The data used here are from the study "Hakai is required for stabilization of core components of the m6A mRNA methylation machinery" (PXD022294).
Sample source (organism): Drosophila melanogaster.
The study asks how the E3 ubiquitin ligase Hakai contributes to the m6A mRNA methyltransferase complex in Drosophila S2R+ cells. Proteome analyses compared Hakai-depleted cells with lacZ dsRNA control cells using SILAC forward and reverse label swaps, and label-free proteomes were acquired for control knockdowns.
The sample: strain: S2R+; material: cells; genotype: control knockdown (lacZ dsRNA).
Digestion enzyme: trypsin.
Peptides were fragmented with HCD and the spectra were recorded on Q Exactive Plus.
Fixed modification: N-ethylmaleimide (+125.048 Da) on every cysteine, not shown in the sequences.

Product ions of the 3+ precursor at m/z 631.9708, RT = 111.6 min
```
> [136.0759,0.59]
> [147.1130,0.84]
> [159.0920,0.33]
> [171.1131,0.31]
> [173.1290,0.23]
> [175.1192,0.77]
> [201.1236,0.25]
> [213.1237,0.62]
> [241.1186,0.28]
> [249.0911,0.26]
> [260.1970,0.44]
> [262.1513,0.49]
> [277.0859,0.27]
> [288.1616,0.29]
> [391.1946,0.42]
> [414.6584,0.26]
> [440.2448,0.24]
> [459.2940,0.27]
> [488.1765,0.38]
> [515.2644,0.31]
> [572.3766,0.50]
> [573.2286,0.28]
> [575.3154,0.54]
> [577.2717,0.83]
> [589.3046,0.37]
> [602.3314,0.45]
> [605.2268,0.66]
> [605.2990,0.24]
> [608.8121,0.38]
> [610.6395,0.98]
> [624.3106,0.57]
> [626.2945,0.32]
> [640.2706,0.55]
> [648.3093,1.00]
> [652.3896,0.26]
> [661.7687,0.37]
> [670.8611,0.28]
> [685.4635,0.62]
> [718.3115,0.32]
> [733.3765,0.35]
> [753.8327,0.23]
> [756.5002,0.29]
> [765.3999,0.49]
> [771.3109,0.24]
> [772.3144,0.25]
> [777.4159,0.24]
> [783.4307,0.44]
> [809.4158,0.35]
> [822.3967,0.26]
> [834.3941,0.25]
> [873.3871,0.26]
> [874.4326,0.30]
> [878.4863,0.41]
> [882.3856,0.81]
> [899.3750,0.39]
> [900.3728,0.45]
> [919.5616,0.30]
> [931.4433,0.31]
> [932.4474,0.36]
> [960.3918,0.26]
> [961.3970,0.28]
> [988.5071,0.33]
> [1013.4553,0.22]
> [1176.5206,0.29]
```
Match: M(ox)ENYHHM(ox)YALLAQLK
Posterior probability: 99%
Could also be: -
Molecular formula: C84H128N22O24S2 | Calculated monoisotopic mass: 1892.8913 Da | Mass error: -0.4 ppm | Intensity explained: 36% | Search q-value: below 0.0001 | Measured neutral mass: 1892.891 Da | Order taken from the database: M1-E2, N3-Y4
Fragment matches: 136.0759 [Y immonium], 147.1130 [y1], 249.0911 [a2], 260.1970 [y2], 277.0859 [b2], 414.6584 [b6²⁺], 459.2940 [y4], 488.1765 [b7²⁺], 572.3766 [y5], 602.3314 [y10²⁺], 605.2268 [b9²⁺], 610.6395 [p-CH4SO³⁺], 626.2945 [p-NH3³⁺], 661.7687 [b10²⁺], 670.8611 [y11²⁺], 685.4635 [y6], 718.3115 [b11²⁺], 753.8327 [b12²⁺], 756.5002 [y7], 777.4159 [y13-CH4SO²⁺], 809.4158 [y13²⁺], 919.5616 [y8]